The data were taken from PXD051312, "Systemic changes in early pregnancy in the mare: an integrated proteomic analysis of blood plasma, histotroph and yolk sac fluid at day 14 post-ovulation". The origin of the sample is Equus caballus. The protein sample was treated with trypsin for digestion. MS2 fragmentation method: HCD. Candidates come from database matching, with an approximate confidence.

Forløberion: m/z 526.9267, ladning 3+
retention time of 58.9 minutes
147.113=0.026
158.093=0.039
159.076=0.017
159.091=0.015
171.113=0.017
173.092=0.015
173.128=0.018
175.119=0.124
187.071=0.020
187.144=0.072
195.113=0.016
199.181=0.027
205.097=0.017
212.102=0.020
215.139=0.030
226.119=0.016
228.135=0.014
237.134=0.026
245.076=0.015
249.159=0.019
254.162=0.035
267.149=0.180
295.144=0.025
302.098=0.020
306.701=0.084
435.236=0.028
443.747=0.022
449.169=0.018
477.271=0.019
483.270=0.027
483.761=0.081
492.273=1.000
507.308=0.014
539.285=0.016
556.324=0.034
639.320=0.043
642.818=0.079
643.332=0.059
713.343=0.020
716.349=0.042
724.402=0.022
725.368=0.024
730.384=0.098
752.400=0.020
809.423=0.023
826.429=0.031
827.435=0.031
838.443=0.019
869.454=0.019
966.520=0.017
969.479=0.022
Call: FFGEDPRSSPNLGR
Estimated confidence: 99%
Other contenders: nothing close
Mass error: -0.2 ppm; Matched intensity: 75%; Bonds covered: 7 of 13; From protein: aldehyde dehydrogenase [NAD(P)(+)] (ALDH3B1, A0A9L0R9X0); Observed mass: 1577.758 Da; Order not fixed by the main ion series: G3-D5, P10-G13
Ion assignments:
147.113=0.026 [?]
158.093=0.039 [y(1)-NH3]
159.076=0.017 [internal GE-CO]
159.091=0.015 [?]
171.113=0.017 [internal LG]
173.092=0.015 [?]
173.128=0.018 [?]
175.119=0.124 [y(1)]
187.071=0.020 [internal GE]
187.144=0.072 [?]
195.113=0.016 [?]
199.181=0.027 [?]
205.097=0.017 [internal FG]
212.102=0.020 [internal PN]
215.139=0.030 [?]
226.119=0.016 [?]
228.135=0.014 [internal NL]
237.134=0.026 [?]
245.076=0.015 [internal ED]
249.159=0.019 [?]
254.162=0.035 [internal PR]
267.149=0.180 [a(2)]
295.144=0.025 [b(2)]
302.098=0.020 [internal GED]
306.701=0.084 [?]
435.236=0.028 [y(8)-NH3(2+)]
443.747=0.022 [y(8)(2+)]
449.169=0.018 [internal FGED]
477.271=0.019 [?]
483.270=0.027 [y(9)-H2O(2+)]
483.761=0.081 [y(9)-NH3(2+)]
492.273=1.000 [y(9)(2+)]
507.308=0.014 [?]
539.285=0.016 [?]
556.324=0.034 [y(5)]
639.320=0.043 [internal PRSSPN]
642.818=0.079 [y(12)(2+)]
643.332=0.059 [?]
713.343=0.020 [?]
716.349=0.042 [y(13)(2+)]
724.402=0.022 [?]
725.368=0.024 [?]
730.384=0.098 [y(7)]
752.400=0.020 [?]
809.423=0.023 [?]
826.429=0.031 [?]
827.435=0.031 [?]
838.443=0.019 [?]
869.454=0.019 [y(8)-NH3]
966.520=0.017 [y(9)-NH3]
969.479=0.022 [?]